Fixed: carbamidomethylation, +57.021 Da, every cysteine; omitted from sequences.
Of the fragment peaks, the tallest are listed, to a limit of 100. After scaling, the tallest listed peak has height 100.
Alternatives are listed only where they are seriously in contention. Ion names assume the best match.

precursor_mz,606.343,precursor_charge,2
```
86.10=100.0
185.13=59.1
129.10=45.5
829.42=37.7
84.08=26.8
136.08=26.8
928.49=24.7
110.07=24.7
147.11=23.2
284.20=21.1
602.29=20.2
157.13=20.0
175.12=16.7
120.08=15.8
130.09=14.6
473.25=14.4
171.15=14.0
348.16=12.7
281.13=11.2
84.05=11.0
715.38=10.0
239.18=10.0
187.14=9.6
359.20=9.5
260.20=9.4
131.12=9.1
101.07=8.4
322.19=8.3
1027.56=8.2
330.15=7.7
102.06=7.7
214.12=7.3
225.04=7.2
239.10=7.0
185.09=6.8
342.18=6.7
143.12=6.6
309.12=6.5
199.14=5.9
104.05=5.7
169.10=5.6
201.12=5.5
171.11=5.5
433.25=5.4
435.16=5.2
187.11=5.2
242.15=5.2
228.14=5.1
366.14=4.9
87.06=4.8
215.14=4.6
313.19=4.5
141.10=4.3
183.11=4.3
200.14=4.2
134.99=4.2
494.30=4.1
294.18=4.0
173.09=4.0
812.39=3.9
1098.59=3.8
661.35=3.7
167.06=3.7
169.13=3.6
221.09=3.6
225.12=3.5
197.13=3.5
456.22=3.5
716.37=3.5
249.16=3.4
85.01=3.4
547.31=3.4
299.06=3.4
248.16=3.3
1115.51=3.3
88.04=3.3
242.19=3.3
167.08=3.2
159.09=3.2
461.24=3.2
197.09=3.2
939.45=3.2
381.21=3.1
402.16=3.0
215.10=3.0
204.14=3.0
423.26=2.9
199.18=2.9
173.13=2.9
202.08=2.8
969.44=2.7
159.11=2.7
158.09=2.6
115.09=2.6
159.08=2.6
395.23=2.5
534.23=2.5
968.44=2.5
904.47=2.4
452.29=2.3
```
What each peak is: 175.12 [y(1)] | 359.20 [y(3)] | 473.25 [y(4)] | 602.29 [y(5)] | 715.38 [y(6)] | 829.42 [y(7)] | 928.49 [y(8)] | 1027.56 [y(9)] | 1098.59 [y(10)] | 185.13 [b(2)] | 284.20 [b(3)] | 158.09 [y(1)-17] | 342.18 [y(3)-17] | 456.22 [y(4)-17] | 812.39 [y(7)-17] | 157.13 [a(2)] | 313.19 [int. VVN] | 84.05 [imm E-18] | 86.10 [imm L/I] | 87.06 [imm N] | 102.06 [imm E]
First choice: IAVVNIENPSR
Confidence: 99%
Mods: none | Theoretical neutral mass: 1210.6670 Da | Explained intensity: 43% | Backbone bonds with an ion: 9 of 10 | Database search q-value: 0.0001 | Protein match: Lon protease (lon, Q1PXW3) | Organism: Kuenenia stuttgartiensis | Measured neutral mass: 1210.671 Da | Residues the ladder does not order: P9-S10

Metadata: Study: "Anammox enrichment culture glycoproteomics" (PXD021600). Species listed for the study: Candidatus Kuenenia stuttgartensis and Candidatus Brocadia sapporoensis. Bead-beating lysis, TCA precipitation, reduction/alkylation, trypsin digestion, HLB desalting, optional ZIC glycopeptide enrichment or in-gel digestion; nanoLC C18 on Q Exactive Plus, DDA top10 (MS2 17K or 140K resolution). The protease here was trypsin. Peptide fragmentation: HCD.